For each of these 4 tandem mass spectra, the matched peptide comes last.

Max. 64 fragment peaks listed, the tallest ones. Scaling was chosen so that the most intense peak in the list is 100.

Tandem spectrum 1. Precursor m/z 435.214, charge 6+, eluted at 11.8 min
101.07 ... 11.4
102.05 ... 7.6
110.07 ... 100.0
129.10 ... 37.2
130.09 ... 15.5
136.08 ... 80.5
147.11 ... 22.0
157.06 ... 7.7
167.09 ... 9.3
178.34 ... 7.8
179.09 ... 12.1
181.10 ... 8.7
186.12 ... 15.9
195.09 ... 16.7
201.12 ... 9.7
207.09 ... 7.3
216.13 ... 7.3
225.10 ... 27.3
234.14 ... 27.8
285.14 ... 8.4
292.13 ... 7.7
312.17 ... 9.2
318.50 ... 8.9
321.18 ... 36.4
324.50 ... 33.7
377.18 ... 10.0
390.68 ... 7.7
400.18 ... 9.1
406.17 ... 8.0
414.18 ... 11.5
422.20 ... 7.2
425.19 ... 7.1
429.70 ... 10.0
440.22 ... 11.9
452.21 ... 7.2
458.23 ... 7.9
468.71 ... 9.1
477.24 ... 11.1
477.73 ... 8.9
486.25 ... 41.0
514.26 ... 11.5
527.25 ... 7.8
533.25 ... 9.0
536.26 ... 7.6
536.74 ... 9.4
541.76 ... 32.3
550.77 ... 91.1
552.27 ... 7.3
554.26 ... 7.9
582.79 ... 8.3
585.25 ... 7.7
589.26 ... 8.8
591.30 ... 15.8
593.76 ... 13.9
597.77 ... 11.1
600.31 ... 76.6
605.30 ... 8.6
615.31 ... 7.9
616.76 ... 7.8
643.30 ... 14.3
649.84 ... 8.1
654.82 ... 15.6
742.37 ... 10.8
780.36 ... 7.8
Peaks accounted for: {"Imm-Q": 101.07, "Imm-E": 102.05, "Imm-H": 110.07, "y1-H2O": 129.10, "y1-NH3": 130.09, "Imm-Y": 136.08, "y1": 147.11, "internal GH-CO": 167.09, "internal KG": 186.12, "internal GH": 195.09, "y2-H2O": 216.13, "b4-H2O^2": 225.10, "y2": 234.14, "y5-H2O^2": 285.14, "internal YQ": 292.13, "y3": 321.18, "y8^3": 324.50, "internal YQN": 406.17, "y4-H2O": 440.22, "b8^2": 452.21, "y4": 458.23, "y8-H2O^2": 477.24, "y8-NH3^2": 477.73, "y8^2": 486.25, "y13^3": 514.26, "y9-H2O^2": 541.76, "y9^2": 550.77, "b10-NH3^2": 589.26, "y10-H2O^2": 591.30, "b10^2": 597.77, "y10^2": 600.31, "y11^2": 649.84}
Best hit: NSHQNKGHYQNVVEVREEHSSK
Match probability: 99%
Theoretical neutral mass: 2605.2382 Da; Observed mass: 2605.240 Da

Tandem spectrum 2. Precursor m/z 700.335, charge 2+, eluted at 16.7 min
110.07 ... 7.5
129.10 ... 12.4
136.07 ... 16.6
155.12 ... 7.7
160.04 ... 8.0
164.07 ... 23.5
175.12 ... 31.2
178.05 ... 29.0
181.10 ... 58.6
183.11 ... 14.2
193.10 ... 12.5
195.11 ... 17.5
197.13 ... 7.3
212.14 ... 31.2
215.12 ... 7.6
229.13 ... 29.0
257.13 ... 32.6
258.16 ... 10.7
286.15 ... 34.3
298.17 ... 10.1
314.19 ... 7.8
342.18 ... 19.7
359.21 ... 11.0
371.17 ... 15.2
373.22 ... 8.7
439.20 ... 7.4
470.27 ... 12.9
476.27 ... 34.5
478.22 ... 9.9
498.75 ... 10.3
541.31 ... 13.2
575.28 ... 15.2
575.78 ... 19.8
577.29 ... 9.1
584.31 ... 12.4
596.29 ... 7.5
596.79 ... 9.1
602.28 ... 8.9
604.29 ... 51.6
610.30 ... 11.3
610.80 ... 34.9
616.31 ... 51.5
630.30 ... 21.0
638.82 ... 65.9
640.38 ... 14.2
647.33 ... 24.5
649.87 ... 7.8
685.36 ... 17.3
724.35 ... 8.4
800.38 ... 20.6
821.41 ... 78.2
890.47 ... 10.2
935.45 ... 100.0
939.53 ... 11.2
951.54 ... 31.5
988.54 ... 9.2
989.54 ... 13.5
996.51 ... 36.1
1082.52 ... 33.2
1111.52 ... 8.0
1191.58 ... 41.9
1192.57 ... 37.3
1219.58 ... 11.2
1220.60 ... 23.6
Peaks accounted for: {"y1": 175.12, "y4": 478.22, "y5": 577.29, "y6": 724.35, "y7": 821.41, "y8": 935.45, "y9": 1082.52}
Best hit: (ac)-M(ox)KFNPFVTSDR
Match probability: 95%
Theoretical neutral mass: 1398.6602 Da; Observed mass: 1398.655 Da

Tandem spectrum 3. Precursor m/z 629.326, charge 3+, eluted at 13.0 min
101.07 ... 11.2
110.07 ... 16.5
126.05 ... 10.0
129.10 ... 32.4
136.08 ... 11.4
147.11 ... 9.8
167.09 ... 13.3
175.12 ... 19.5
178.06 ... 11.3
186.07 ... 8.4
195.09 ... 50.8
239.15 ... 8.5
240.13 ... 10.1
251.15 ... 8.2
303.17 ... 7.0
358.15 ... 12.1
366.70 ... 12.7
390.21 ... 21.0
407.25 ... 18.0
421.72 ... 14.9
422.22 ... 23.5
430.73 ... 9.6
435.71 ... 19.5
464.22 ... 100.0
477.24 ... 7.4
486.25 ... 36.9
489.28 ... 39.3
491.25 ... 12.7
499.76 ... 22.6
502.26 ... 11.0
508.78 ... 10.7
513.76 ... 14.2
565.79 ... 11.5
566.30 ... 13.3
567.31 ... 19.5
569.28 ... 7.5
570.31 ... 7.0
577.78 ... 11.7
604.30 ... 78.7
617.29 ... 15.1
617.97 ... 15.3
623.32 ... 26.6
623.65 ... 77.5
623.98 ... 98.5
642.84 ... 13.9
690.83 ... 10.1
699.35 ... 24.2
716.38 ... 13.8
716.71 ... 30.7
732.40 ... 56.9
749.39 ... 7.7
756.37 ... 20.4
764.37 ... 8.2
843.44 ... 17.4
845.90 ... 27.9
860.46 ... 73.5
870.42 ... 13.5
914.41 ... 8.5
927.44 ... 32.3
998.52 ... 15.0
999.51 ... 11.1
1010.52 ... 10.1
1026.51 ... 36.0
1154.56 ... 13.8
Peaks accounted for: {"Imm-Q": 101.07, "Imm-H": 110.07, "Imm-Y": 136.08, "y1": 175.12, "internal LH": 251.15, "y2": 303.17, "internal HYG": 358.15, "y6^2": 366.70, "y3": 390.21, "b3": 407.25, "y7-H2O^2": 421.72, "y7-NH3^2": 422.22, "y7^2": 430.73, "b7^2": 435.71, "b8^2": 464.22, "y4": 489.28, "y9^2": 508.78, "b9^2": 513.76, "y10^2": 565.79, "y10^2 M+1": 566.30, "b10-NH3^2": 569.28, "b4": 570.31, "b10^2": 577.78, "y5": 604.30, "precursor-H2O^3": 623.32, "precursor-NH3^3": 623.65, "precursor-NH3^3 M+1": 623.98, "b12-NH3^2": 690.83, "b12^2": 699.35, "y6": 732.40, "b6": 756.37, "y7-NH3": 843.44, "y7": 860.46, "b7": 870.42, "b8": 927.44, "y9-NH3": 999.51, "b9": 1026.51, "b10": 1154.56}
Best hit: RLHYGENGVQKDVSQR
Match probability: 99%
Theoretical neutral mass: 1884.9555 Da; Observed mass: 1884.956 Da

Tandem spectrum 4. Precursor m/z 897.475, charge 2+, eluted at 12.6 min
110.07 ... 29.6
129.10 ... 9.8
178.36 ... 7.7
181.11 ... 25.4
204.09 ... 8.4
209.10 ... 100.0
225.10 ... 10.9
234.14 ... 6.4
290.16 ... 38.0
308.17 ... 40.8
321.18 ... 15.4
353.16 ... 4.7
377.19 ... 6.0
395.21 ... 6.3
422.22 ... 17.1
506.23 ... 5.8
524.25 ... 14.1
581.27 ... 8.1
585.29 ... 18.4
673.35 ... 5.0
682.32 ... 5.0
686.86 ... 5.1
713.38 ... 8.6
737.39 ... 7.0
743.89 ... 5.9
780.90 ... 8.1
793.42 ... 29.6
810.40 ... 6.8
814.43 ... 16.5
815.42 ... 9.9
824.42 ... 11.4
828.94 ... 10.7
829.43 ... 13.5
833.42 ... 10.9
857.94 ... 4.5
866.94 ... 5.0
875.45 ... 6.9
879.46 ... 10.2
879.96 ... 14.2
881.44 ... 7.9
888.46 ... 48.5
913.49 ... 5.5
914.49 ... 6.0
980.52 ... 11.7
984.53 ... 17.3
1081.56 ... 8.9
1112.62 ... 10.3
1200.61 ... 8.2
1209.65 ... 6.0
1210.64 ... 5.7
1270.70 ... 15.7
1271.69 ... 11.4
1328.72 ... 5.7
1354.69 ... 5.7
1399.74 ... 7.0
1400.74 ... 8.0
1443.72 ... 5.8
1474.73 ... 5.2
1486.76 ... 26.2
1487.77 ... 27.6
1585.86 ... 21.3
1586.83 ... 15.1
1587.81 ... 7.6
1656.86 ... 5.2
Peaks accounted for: {"Imm-H": 110.07, "y1-H2O": 129.10, "a2": 181.11, "b2": 209.10, "y2": 234.14, "b3-H2O": 290.16, "b3": 308.17, "y3": 321.18, "b4-H2O": 377.19, "b4": 395.21, "y4": 422.22, "b5-H2O": 506.23, "b5": 524.25, "b6": 581.27, "y5": 585.29, "b7": 682.32, "b13^2": 686.86, "y6": 713.38, "b14^2": 737.39, "y14^2": 743.89, "b15^2": 780.90, "y15^2": 793.42, "b8": 810.40, "y7": 814.43, "b16-H2O^2": 815.42, "b16^2": 824.42, "y16^2": 828.94, "b9": 881.44, "precursor-H2O^2": 888.46, "y8": 913.49, "y8 M+1": 914.49, "b10": 980.52, "y9": 984.53, "b11": 1081.56, "y10": 1112.62, "b12": 1209.65, "y12": 1270.70, "b13-H2O": 1354.69, "y13": 1399.74, "y13 M+1": 1400.74, "y14": 1486.76, "y14 M+1": 1487.77, "y15": 1585.86, "y16": 1656.86}
Best hit: HAVSEGTKAVTKYTSSK
Match probability: 99%
Theoretical neutral mass: 1792.9319 Da; Observed mass: 1792.935 Da

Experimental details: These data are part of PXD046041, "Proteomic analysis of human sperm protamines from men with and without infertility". The analysed material came from Homo sapiens. The digestion used trypsin. The spectra were recorded on Orbitrap Fusion Lumos.